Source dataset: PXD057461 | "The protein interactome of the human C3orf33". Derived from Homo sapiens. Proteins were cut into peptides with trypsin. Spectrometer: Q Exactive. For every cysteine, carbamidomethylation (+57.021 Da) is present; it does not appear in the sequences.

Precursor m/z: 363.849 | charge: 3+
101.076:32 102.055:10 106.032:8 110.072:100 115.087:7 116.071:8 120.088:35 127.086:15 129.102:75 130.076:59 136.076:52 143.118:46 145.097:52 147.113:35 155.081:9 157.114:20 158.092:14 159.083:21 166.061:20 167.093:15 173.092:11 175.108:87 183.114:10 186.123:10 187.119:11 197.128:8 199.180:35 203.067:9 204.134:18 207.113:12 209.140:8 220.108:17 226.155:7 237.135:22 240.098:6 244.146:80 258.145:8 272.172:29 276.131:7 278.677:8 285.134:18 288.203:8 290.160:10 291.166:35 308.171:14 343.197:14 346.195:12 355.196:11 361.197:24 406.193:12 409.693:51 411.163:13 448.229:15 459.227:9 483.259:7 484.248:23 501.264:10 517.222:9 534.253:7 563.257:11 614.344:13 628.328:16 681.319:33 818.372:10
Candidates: {"TAVHFQDSGK": "very strong, 99%"}
Modifications: none
Molecular formula: C47H72N14O16
Theoretical neutral mass: 1088.5251 Da
Explained intensity: 35%
Backbone bonds with an ion: 8 of 9
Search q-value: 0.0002
Species: Homo sapiens
Neutral mass: 1088.525 Da
Residues whose order the peaks leave open: T1-A2
Explained peaks: 110.072: Imm-H, 129.102: y1-18, 145.097: a2, 147.113: y1, 155.081: b2-18, 173.092: b2, 186.123: y2-18, 204.134: y2, 291.166: y3, 308.171: int. AVH, 406.193: y4, 409.693: y7^2, 459.227: y8^2, 517.222: y5-17, 534.253: y5, 681.319: y6, 818.372: y7